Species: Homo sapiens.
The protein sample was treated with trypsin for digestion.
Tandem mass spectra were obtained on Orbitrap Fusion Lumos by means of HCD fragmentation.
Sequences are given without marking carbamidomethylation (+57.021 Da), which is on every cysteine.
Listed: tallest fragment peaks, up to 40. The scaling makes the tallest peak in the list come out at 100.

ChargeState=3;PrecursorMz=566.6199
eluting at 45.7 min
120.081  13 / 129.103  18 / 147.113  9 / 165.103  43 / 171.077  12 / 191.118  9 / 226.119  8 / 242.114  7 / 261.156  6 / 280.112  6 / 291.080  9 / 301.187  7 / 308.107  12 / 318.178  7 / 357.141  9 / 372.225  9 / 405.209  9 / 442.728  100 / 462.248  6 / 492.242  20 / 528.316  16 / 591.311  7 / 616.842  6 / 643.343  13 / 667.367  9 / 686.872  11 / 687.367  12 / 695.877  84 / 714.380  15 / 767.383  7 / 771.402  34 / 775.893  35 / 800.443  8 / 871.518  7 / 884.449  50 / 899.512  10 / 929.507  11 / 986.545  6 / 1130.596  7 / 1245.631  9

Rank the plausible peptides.
FCGTFRPGALVSSGNK [99%]

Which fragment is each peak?
147.113,y1
261.156,y2
318.178,y3
405.209,y4
492.242,y5
591.311,y6
929.507,y10
616.842,y12^2
667.367,y13^2
695.877,y14^2
775.893,y15^2
308.107,b2
129.103,y1-H2O
687.367,y7-NH3
686.872,y14-H2O^2
767.383,y15-NH3^2
280.112,a2
226.119,internal PGA
462.248,internal GTFR
120.081,imm. F

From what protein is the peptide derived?
Procollagen C-endopeptidase enhancer 2 (PCOLCE2, Q9UKZ9), residues 106 to 121.

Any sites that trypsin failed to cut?
Missed sites: 0.